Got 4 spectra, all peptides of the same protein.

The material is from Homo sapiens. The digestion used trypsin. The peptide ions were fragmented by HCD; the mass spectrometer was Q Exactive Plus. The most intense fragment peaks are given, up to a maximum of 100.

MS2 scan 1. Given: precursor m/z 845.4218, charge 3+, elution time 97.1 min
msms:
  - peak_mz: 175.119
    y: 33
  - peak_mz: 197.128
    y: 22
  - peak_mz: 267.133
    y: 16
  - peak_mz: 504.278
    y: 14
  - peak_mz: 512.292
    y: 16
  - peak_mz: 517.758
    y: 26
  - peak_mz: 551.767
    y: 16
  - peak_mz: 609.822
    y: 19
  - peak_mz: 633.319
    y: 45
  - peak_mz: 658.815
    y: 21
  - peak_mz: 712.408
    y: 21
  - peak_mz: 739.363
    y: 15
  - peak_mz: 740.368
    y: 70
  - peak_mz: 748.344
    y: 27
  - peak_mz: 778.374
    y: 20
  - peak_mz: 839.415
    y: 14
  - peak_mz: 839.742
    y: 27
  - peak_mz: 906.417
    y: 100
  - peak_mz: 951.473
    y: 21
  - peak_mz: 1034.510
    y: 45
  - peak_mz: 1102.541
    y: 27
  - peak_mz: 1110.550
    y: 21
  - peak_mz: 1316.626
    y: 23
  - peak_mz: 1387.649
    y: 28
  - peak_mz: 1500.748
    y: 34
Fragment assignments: y1 +R 175.119 | y4 +SLE 504.278 | y5 +E 633.319 | y6 +N[Deamidated] 748.344 | y8 +GT 906.417 | y9 +K 1034.510 | y9 2+ 517.758 | y11 2+ +AL 609.822 | b4 512.292 | b6 +SL 712.408 | b9 +TC[Carbamidomethyl]E 1102.541 | b9 2+ 551.767 | b11 +VD 1316.626 | b11 2+ 658.815 | b12 +A 1387.649 | b13 +L 1500.748 | b17 2+ 951.473 | p-H2O 3+ 839.415 | p-NH3 3+ 839.742
Rank 1: RQVQSLTC[Carbamidomethyl]EVDALKGTN[Deamidated]ESLER 99%

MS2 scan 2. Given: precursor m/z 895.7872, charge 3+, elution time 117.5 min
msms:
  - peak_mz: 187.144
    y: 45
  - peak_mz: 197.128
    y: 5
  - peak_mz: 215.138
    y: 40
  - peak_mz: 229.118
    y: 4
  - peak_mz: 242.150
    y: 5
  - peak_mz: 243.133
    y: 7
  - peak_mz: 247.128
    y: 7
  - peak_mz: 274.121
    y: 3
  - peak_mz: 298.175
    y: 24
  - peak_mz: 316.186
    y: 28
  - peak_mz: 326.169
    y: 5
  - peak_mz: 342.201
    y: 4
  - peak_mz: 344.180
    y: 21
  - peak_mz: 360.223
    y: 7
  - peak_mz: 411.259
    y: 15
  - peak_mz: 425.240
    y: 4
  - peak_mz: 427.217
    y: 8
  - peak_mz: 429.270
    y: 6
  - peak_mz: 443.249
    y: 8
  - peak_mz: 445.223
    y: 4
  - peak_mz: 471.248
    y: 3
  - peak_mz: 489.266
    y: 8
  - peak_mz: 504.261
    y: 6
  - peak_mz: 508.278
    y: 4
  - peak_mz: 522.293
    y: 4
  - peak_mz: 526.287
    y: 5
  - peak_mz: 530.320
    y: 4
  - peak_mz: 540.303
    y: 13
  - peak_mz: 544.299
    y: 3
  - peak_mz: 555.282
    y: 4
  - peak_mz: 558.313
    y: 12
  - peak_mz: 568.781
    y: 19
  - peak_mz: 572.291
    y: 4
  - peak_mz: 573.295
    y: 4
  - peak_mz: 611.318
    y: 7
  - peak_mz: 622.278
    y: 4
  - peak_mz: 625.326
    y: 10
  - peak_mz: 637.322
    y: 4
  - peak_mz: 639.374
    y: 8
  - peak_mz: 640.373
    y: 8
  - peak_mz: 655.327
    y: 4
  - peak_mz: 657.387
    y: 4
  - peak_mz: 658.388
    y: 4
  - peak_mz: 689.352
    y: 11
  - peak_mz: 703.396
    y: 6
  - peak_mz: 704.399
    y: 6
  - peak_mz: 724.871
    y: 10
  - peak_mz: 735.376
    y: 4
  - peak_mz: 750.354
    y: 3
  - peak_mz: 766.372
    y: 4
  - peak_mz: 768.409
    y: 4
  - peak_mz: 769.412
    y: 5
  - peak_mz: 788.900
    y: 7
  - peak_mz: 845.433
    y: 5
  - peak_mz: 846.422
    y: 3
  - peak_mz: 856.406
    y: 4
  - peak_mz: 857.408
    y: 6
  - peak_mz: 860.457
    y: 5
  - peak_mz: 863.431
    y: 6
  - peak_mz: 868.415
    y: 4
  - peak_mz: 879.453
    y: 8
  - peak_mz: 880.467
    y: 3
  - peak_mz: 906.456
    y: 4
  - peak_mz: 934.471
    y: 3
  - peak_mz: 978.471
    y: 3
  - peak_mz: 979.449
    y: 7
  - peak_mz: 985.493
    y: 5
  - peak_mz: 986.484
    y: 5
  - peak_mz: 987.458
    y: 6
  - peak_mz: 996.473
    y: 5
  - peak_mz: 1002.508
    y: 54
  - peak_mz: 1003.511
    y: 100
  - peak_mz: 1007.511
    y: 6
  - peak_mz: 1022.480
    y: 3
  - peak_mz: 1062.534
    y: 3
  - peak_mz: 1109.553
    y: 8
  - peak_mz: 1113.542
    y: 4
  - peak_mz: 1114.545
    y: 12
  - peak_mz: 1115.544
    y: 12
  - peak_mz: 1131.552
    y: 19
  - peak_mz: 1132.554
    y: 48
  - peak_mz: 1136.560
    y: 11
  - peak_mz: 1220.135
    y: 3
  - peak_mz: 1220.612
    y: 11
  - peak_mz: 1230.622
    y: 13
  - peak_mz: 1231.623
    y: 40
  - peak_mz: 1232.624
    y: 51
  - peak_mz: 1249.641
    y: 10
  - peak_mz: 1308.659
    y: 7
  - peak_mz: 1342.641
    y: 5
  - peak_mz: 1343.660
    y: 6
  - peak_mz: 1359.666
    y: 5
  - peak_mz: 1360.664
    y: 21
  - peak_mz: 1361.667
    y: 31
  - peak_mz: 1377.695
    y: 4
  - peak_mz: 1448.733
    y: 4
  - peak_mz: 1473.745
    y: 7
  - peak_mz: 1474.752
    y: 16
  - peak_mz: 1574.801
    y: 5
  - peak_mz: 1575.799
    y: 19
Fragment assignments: y2 +ID 247.128 | y5 +HVQ 611.318 | y7 +EQ 868.415 | y8 +Q 996.473 | y9 +I 1109.553 | y9 2+ 555.282 | y11 +AQ 1308.659 | b5 637.322 | b6 +E 766.372 | b7 +I 879.453 | b8 +Q 1007.511 | b8 2+ 504.261 | b9 +E 1136.560 | b9 2+ 568.781 | b10 +L 1249.641 | b10 2+ 625.326 | b11 +Q 1377.695 | b11 2+ 689.352 | b12 +A 1448.733 | b12 2+ 724.871 | b13 2+ +Q 788.900 | b14 2+ +I 845.433 | y2-H2O 229.118 | y8-H2O 978.471 | y8-NH3 979.449 | b10-H2O 1231.623 | b10-NH3 1232.624 | b11-NH3 1360.664 | b11-NH3 13C 1361.667
Rank 1: KLHEEEIQELQAQIQEQHVQID 99%

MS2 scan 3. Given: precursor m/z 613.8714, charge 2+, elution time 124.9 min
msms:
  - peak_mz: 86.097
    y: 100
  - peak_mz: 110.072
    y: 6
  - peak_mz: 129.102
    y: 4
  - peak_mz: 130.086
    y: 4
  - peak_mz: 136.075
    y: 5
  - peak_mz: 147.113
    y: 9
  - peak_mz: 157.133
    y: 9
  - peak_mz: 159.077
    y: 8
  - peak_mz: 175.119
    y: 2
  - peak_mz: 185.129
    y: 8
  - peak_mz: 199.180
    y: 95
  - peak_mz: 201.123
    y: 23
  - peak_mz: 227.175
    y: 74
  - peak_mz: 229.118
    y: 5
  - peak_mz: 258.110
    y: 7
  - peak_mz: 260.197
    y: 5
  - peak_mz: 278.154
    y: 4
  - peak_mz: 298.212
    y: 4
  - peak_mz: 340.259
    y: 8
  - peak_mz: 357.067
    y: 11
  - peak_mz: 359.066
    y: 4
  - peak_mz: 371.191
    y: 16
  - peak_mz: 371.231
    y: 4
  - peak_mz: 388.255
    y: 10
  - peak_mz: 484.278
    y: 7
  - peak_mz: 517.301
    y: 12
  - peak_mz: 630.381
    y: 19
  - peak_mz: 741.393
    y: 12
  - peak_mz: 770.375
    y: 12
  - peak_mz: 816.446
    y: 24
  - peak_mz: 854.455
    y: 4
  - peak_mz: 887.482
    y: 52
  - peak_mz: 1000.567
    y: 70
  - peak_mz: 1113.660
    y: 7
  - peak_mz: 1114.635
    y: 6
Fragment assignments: y1 +K 147.113 | y2 +L 260.197 | y3 +Q 388.255 | y4 +E 517.301 | y5 +L 630.381 | y6 +E[Carbamidomethyl] 816.446 | y7 +A 887.482 | y8 +L 1000.567 | y9 +L 1113.660 | b2 +IL 227.175 | b3 +L 340.259 | y1-H2O 129.102 | y1-NH3 130.086 | y3-NH3 371.231 | a2 199.180 | int LA-CO 157.133 | int LA 185.129 | int AE[Carbamidomethyl] 258.110 | int LLA 298.212 | int LAE[Carbamidomethyl] 371.191 | int LLAE[Carbamidomethyl] 484.278 | imm L/I 86.097
Rank 1: ILLAE[Carbamidomethyl]LEQLK 90%

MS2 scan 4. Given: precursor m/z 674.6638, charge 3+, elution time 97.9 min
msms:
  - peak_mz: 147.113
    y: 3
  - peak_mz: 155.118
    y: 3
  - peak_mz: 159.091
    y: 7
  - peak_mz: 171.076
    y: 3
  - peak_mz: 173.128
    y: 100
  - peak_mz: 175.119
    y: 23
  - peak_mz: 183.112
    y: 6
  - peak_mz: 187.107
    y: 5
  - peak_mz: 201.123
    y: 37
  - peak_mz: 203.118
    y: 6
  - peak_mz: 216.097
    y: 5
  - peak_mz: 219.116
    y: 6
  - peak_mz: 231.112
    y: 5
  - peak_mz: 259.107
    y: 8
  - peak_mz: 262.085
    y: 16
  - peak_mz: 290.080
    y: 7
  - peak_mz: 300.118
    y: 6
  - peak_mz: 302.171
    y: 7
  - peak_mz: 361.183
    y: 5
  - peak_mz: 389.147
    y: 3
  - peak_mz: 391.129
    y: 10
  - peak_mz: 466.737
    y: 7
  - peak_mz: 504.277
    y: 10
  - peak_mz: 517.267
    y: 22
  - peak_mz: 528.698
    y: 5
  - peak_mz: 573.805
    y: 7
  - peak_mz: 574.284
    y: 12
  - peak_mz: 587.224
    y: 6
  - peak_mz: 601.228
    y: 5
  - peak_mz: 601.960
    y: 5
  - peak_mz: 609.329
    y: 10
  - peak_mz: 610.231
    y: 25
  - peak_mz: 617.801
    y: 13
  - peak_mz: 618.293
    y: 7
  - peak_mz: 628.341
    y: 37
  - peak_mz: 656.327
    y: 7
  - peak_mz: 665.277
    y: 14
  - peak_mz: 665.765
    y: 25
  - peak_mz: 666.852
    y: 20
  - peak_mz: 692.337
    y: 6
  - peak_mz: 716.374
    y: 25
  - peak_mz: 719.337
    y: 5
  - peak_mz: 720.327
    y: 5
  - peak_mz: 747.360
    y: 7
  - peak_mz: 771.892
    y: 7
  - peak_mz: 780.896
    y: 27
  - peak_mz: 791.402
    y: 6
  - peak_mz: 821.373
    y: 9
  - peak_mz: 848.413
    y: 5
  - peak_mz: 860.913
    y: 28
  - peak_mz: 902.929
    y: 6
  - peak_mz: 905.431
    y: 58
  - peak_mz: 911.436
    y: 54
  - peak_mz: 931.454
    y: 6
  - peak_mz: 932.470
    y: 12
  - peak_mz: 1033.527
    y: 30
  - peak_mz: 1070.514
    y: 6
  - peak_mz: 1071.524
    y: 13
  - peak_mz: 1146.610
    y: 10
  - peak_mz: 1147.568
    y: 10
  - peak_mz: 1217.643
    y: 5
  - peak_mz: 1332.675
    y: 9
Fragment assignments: y1 +R 175.119 | y4 +SLE 504.277 | y6 +NE 747.360 | y7 +T 848.413 | y8 +G 905.431 | y9 +K 1033.527 | y9 2+ 517.267 | y10 +L 1146.610 | y10 2+ 573.805 | y11 +A 1217.643 | y11 2+ 609.329 | y12 +D 1332.675 | y13 2+ +V 716.374 | y14 2+ +E 780.896 | y15 2+ +C[Carbamidomethyl] 860.913 | y16 2+ +T 911.436 | b2 +SL 201.123 | b3 +T 302.171 | y14-H2O 2+ 771.892 | y16-NH3 2+ 902.929 | b2-H2O 183.112 | a2 173.128 | int TN 216.097 | int TC[Carbamidomethyl] 262.085 | int C[Carbamidomethyl]E 290.080 | int C[Carbamidomethyl]EV 389.147 | int TC[Carbamidomethyl]E 391.129
Rank 1: SLTC[Carbamidomethyl]EVDALKGTNESLER 99%

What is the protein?
Vimentin (VIM, P08670).

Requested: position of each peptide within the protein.
ILLAELEQLK (130-139), KLHEEEIQELQAQIQEQHVQID (236-257), RQVQSLTCEVDALKGTNESLER (321-342), SLTCEVDALKGTNESLER (325-342).

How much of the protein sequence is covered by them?
In residues: 54 of 466, or 12%.